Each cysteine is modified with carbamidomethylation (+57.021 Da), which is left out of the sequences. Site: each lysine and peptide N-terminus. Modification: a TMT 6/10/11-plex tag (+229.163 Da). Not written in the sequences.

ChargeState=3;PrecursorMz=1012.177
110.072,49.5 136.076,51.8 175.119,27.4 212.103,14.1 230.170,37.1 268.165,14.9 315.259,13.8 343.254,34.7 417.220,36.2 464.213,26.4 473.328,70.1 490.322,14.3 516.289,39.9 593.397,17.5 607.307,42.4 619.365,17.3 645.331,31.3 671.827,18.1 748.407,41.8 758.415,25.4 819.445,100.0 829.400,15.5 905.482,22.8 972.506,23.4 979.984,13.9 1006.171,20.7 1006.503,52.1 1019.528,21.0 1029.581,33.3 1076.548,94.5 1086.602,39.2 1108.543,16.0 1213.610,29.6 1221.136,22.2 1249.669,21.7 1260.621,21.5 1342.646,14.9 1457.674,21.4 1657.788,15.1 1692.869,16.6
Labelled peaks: 175.119 y_1+ | 417.220 y_3+ | 516.289 y_4+ | 645.331 y_5+ | 758.415 y_6+ | 905.482 y_7+ | 1019.528 y_8+ | 1076.548 y_9+ | 1213.610 y_10+ | 607.307 y_10++ | 1342.646 y_11+ | 671.827 y_11++ | 1457.674 y_12+ | 1657.788 y_14+ | 829.400 y_14++ | 1108.543 y_19++ | 343.254 b_1+ | 490.322 b_2+ | 619.365 b_3+ | 748.407 b_4+ | 819.445 b_5+ | 1029.581 b_7+ | 1086.602 b_8+ | 1249.669 b_9+ | 1692.869 b_13+ | 979.984 b_15++ | 315.259 a_1+ | 1006.171 parent-H2O+++ | 1006.503 parent-NH3+++ | 268.165 internal PLG | 110.072 Imm-H | 136.076 Imm-Y | 230.170 whole tag
Possible sequences:
- LFEEAPLGYQSLDEHGNFLEVNQR | near certain
Mods: only the fixed ones | Chemical formula: C133[13C]4H205N34[15N]O43 | Theoretical neutral mass: 3033.5035 Da | Intensity explained: 84% | Bonds covered: 20 of 23 | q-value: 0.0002

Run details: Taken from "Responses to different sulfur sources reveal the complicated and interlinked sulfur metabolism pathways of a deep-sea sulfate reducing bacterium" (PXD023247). The biological source of the sample is Oceanidesulfovibrio marinus. Sample details: run type: fraction series; strain: CS1; material: cells. The protease used was trypsin. For these measurements the instrument was Q Exactive Plus and fragmentation was done by HCD.